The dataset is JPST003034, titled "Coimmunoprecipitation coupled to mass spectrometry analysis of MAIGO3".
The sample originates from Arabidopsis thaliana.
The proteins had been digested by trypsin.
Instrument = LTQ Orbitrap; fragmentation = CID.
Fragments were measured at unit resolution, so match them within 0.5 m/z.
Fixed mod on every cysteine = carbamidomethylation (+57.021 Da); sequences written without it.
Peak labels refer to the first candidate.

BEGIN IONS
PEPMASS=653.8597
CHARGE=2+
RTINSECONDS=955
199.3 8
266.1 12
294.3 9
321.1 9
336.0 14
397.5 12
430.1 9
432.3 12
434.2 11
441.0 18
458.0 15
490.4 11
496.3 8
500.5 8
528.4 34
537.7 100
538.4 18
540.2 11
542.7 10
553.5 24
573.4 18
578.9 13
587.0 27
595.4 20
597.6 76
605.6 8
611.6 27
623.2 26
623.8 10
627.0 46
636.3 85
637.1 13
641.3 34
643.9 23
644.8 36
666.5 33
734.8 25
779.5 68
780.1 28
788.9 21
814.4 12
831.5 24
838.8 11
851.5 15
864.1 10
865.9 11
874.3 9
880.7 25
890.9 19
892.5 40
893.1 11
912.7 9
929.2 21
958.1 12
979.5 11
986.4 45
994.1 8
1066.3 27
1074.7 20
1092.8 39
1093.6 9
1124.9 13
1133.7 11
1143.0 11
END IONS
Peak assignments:
| m/z | ion |
|---|---|
| 597.6 | y11(2+) |
| 779.5 | y7 |
| 986.4 | b9 |
| 892.5 | y8 |
| 1092.8 | y10 |
| 644.8 | p-H2O(2+) |
| 528.4 | b5 |
| 641.3 | b6 |
| 666.5 | y6 |
| 1074.7 | y10-H2O |
| 432.3 | y4-H2O |
| 321.1 | y3 |
| 1093.6 | y10 13C |
| 500.5 | a5 |
Call: ITSLLLESESSK
Match confidence: very high
Modified residues: none
Precursor error: +1.6 ppm
Share of listed intensity explained: 33%
Bonds covered: 6 of 11
Order not fixed by the main ion series: S3-L4, E7-E9, S10-K12